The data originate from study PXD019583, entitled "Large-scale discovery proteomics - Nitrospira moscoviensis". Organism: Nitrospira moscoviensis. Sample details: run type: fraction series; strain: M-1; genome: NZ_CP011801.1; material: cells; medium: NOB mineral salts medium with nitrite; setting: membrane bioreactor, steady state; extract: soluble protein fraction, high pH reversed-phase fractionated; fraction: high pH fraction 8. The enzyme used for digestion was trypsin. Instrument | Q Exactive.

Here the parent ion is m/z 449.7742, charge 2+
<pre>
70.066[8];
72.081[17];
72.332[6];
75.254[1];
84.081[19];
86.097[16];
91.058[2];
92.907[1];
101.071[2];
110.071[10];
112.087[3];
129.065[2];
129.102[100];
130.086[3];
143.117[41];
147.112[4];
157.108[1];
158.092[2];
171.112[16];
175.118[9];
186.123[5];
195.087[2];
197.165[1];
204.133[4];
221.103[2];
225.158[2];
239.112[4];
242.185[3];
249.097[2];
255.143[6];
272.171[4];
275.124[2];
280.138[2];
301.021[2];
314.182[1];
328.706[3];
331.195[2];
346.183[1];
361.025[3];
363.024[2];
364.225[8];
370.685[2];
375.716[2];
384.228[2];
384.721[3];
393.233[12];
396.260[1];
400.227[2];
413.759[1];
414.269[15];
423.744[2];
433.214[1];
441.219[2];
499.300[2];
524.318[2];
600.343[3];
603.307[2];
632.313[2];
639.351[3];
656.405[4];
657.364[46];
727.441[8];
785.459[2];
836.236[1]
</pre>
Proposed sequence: LKGTVQPR
Match confidence: 99%
Competing matches: none
Mods: none
Formula: C39H71N13O11
Precursor mass error: -6.4 ppm
Explained intensity: 38%
Bonds covered: 7 of 7
Assigned peaks:
657.364 → y6
84.081 → immonium K-NH3
72.081 → immonium V
86.097 → immonium L/I
393.233 → y7++
175.118 → y1
70.066 → immonium P
255.143 → y2-NH3
272.171 → y2
112.087 → immonium R-NH3
600.343 → y5
639.351 → y6-H2O
384.721 → y7-NH3++
242.185 → b2
384.228 → y7-H2O++
499.300 → y4
101.071 → immonium Q
158.092 → y1-NH3
225.158 → b2-NH3
785.459 → y7
400.227 → y3
157.108 → y1-H2O